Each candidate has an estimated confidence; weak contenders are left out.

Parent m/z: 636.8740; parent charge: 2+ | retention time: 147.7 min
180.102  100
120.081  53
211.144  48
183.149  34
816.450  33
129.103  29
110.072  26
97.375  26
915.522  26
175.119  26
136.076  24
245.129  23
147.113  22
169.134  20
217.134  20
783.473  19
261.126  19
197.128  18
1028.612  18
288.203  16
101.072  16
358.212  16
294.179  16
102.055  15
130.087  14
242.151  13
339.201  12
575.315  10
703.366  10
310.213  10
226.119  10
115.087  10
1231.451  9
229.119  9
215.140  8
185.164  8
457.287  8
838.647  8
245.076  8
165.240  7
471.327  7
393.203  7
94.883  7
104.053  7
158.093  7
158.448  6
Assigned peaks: y1 (175.119), y2 (288.203), y5 (575.315), y6 (703.366), y7 (816.450), y8 (915.522), y9 (1028.612), b2 (245.129), b3 (358.212), b4 (457.287), y1-17 (158.093), a2 (217.134), int PLV (310.213), imm. Q (101.072), imm. E (102.055), imm. F (120.081)
Proposed sequence: FPLVLQASEIR (99%)
Modifications: none
Elemental formula: C59H97N15O16
Monoisotopic mass: 1271.7238 Da
Intensity explained: 36%
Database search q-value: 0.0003
Protein: Calponin-homology (CH) domain-containing protein (CHLRE_17g704300v5, A0A2K3CP55)
Measured neutral mass: 1271.733 Da
Specificity: one end was not made by the enzyme

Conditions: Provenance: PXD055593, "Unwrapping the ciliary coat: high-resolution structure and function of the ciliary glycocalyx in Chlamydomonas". Species sampled: Chlamydomonas reinhardtii. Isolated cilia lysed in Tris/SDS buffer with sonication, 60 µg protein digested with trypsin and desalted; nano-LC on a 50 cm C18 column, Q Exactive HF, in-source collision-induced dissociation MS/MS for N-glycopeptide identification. The proteins underwent trypsin digestion. The measurements used Q Exactive HF as the mass spectrometer and HCD for fragmentation.